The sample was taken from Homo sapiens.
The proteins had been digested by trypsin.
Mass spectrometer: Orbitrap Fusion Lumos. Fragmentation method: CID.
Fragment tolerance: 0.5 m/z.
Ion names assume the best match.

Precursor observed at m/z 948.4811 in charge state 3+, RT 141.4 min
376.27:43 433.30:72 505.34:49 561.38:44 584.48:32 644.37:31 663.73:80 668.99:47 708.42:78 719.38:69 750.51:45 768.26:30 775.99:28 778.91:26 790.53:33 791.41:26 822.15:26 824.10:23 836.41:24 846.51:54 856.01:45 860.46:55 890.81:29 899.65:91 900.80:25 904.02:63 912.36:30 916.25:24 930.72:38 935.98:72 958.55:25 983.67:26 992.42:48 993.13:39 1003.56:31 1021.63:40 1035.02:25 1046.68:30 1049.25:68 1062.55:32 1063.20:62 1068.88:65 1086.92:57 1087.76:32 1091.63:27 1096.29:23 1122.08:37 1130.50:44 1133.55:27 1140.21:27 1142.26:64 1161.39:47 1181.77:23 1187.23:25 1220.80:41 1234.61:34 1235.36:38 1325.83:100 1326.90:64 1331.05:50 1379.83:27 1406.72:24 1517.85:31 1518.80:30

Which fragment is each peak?
376.27	y_1 +K[TMT6plex]
433.30	y_2 +G
561.38	y_3 +Q
708.42	y_4 +F
836.41	y_5 +Q
1021.63	y_7 +GQ
668.99	y_9 2+ +WE
775.99	y_11 2+ +LT
856.01	y_12 2+ +C[Carbamidomethyl]
899.65	y_13 2+ +S
992.42	y_15 2+ +DA
1049.25	y_16 2+ +I
1130.50	y_17 2+ +Y
1187.23	y_18 2+ +I
584.48	b_6
860.46	b_8 +YI
1046.68	b_10 +DA
1406.72	b_13 +SC[Carbamidomethyl]L
912.36	b_16 2+ +TWE
1068.88	b_19 2+ +GQQ
1142.26	b_20 2+ +F
1234.61	b_22 2+ +QG
1003.56	y_7-H2O
983.67	y_15-H2O 2+
958.55	b_9-NH3
890.81	y_13-H2O 2+ or y_13-NH3 2+

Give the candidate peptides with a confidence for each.
TQLGAIYIDASC[Carbamidomethyl]LTWEGQQFQGK[TMT6plex] - 0.99